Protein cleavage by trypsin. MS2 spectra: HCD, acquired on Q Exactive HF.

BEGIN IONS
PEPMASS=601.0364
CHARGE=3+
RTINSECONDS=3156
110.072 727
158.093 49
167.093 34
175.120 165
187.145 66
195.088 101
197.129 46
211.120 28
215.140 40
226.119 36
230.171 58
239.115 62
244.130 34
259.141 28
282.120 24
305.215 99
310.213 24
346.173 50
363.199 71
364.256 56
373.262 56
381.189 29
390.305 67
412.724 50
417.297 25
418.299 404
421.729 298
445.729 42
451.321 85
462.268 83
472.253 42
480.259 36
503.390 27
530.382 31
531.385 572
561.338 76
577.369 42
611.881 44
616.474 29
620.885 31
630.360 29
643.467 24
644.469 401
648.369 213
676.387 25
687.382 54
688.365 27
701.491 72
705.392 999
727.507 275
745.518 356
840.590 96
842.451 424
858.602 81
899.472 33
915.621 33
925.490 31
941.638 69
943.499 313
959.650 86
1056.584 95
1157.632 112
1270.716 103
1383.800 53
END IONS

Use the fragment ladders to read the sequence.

Precursor at m/z 601.0364 and 3+, hence neutral mass 1800.087 Da.

y series from the C-terminal end, starting value H2O + H+ (19.018):
y1 175.120: +156.102 = R
y3 363.199: +188.079 = a gap that could be G + M, or S + T
y4 462.268: +99.069 = V
y5 561.338: +99.070 = V
y6 648.369: +87.031 = S
y7 705.392: +57.023 = G
y8 842.451: +137.059 = H
y9 943.499: +101.048 = T
y10 1056.584: +113.085 = L/I
y11 1157.632: +101.048 = T
y12 1270.716: +113.084 = L/I
y13 1383.800: +113.084 = L/I
From the final y ion to the whole peptide (MH+): 417.29 = L/I with the terminal +304.21

b series read N-terminus first; origin at a proton (1.007):
b1 418.299: +417.292 = L/I with the terminal +304.21
b2 531.385: +113.086 = L/I
b3 644.469: +113.084 = L/I
b4 745.518: +101.049 = T
b5 858.602: +113.084 = L/I
b6 959.650: +101.048 = T

Reading, N- to C-terminus: [TMTpro]-LLLTLTHGSVV{188.079}R (unresolved stretches are given as masses). L = Leu or Ile.

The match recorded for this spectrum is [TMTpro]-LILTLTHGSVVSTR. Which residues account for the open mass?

188.079: ST, 188.080 by calculation
Peptide mass: 1800.079 Da (calculated).

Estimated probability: 0.99
Marked peaks: 110.072 is imm(H), 158.093 is y1-17, 167.093 is internal-HG-28, 175.120 is y1, 187.145 is internal-LT-28, 195.088 is internal-HG, 197.129 is internal-LT-18, 211.120 is internal-TH-28, 215.140 is internal-LT, 226.119 is internal-GSV-18, 239.115 is internal-TH, 244.130 is internal-GSV, 259.141 is y2-17, 282.120 is internal-HGS, 305.215 is cleaved tag, 346.173 is y3-17, 363.199 is y3, 381.189 is internal-HGSV, 390.305 is a1, 412.724 is y8-18(2+), 418.299 is b1, 421.729 is y8(2+), 462.268 is y4, 472.253 is y9(2+), 503.390 is a2, 531.385 is b2, 561.338 is y5, 577.369 is b8(2+), 611.881 is b9-18(2+), 616.474 is a3, 620.885 is b9(2+), 630.360 is y6-18, 644.469 is b3, 648.369 is y6, 687.382 is y7-18, 688.365 is y7-17, 705.392 is y7, 727.507 is b4-18, 745.518 is b4, 840.590 is b5-18, 842.451 is y8, 858.602 is b5, 925.490 is y9-18, 941.638 is b6-18, 943.499 is y9, 959.650 is b6, 1056.584 is y10, 1157.632 is y11, 1270.716 is y12, 1383.800 is y13